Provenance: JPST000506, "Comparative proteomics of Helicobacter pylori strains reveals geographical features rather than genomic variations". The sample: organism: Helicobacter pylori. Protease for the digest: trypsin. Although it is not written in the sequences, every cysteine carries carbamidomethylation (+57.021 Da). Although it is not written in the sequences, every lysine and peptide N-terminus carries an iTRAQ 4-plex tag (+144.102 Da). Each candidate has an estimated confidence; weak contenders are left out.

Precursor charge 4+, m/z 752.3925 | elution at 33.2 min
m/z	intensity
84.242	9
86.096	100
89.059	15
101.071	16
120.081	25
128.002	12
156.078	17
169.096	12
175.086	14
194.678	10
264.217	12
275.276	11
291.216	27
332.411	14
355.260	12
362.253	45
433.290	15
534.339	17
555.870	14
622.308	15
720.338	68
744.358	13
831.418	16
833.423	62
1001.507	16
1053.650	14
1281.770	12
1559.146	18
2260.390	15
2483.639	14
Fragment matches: 291.216 is y1+ +K, 362.253 is y2+ +A, 433.290 is y3+ +A, 534.339 is y4+ +T, 720.338 is b5+, 833.423 is b6+ +L, 1001.507 is b8+ +PA, 169.096 is int(PA), 86.096 is immonium L/I, 120.081 is immonium F
Leading candidate: ENNFALPAVNCVGTDSINAVLETAAK
Estimated probability: 90%
Formula: C124[13C]6H212N34[15N]2O43S
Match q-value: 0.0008
Residues whose order the peaks leave open: E1-A5, P7-A8, V9-E22